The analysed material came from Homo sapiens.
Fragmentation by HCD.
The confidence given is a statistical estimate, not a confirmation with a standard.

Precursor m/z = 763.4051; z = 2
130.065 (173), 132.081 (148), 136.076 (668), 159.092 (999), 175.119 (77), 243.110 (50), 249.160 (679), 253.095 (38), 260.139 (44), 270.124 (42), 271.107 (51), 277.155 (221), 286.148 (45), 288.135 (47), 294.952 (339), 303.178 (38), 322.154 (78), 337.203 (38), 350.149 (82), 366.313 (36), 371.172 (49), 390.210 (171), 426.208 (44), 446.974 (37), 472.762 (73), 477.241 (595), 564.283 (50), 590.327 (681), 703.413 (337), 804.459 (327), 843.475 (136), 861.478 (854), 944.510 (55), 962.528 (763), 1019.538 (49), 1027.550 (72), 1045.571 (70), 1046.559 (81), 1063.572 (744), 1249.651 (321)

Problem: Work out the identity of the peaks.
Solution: 136.076 (immonium Y), 159.092 (immonium W), 175.119 (y(1)), 249.160 (a(2)), 260.139 (int. WT-CO), 270.124 (int. WT-H2O), 277.155 (b(2)), 286.148 (y(2)-NH3), 288.135 (int. WT), 303.178 (y(2)), 322.154 (int. YW-CO), 350.149 (int. YW), 390.210 (y(3)), 472.762 (y(9)-H2O++), 477.241 (y(4)), 564.283 (b(4)), 590.327 (y(5)), 703.413 (y(6)), 804.459 (y(7)), 843.475 (y(8)-H2O), 861.478 (y(8)), 944.510 (y(9)-H2O), 962.528 (y(9)), 1045.571 (y(10)-H2O), 1063.572 (y(10)), 1249.651 (y(11))

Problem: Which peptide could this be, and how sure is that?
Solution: {"LYWTTGTIISSQR": 0.99}

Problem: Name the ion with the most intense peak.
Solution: The peak at m/z 159.092 is assigned to immonium W, which represents the immonium ion of tryptophan.